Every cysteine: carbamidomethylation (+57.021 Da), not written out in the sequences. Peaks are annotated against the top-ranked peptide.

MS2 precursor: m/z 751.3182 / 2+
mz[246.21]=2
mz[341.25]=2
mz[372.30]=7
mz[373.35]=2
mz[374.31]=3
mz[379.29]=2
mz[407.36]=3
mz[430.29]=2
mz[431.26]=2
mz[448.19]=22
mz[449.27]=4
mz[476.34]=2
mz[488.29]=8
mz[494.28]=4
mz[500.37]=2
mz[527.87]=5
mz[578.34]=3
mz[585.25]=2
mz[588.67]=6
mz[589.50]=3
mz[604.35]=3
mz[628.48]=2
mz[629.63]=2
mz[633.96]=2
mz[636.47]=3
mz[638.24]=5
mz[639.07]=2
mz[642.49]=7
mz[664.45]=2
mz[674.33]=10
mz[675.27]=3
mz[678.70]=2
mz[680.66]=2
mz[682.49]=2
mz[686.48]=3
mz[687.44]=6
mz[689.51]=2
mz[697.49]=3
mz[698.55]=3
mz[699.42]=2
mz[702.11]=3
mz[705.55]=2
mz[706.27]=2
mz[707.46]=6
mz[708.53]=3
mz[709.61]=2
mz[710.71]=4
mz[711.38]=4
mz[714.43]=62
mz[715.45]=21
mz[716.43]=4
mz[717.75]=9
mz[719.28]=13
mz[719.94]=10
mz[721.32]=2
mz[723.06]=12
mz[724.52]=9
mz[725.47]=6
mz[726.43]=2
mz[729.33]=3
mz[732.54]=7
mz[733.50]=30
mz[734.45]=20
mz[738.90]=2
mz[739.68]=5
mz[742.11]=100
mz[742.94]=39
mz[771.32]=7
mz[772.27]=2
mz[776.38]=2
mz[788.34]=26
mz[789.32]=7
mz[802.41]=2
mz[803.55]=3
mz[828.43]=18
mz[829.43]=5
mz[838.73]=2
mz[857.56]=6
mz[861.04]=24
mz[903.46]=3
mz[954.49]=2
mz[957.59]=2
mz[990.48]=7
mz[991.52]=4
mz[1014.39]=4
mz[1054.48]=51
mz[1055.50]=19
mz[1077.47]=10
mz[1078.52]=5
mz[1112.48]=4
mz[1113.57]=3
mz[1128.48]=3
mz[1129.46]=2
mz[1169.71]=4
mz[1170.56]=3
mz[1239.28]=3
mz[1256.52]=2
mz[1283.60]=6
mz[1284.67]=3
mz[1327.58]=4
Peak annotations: 246.21 (y2 +AR) | 374.31 (y3 +Q) | 488.29 (y4 +N) | 714.43 (y6 +PE) | 828.43 (y7 +N) | 1054.48 (y9 +PE) | 1283.60 (y11 +ND) | 448.19 (b4) | 674.33 (b6 +PE) | 788.34 (b7 +N) | 1014.39 (b9 +PE) | 1128.48 (b10 +N) | 1256.52 (b11 +Q) | 1327.58 (b12 +A) | 771.32 (b7-NH3) | 742.11 (parent-H2O++) | 449.27 (b4 isotope) | 675.27 (b6 isotope) | 715.45 (y6 isotope) | 772.27 (b7-NH3 isotope) | 789.32 (b7 isotope) | 829.43 (y7 isotope) | 1055.50 (y9 isotope) | 1129.46 (b10 isotope) | 1284.67 (y11 isotope)
Sequence: AM(ox)NDPENPENQAR
Assignment confidence: 99%
Modified residues: oxidation on M2
Error: -3.0 ppm
Matched intensity: 50%
Observed mass: 1500.622 Da

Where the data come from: Sample from Magallana gigas. Conditions of this sample: material: gill mitochondria; extract: phosphoprotein-enriched mitochondrial proteins. The enzyme used for digestion was trypsin. Fragments were measured at unit resolution, so match them within 0.5 m/z.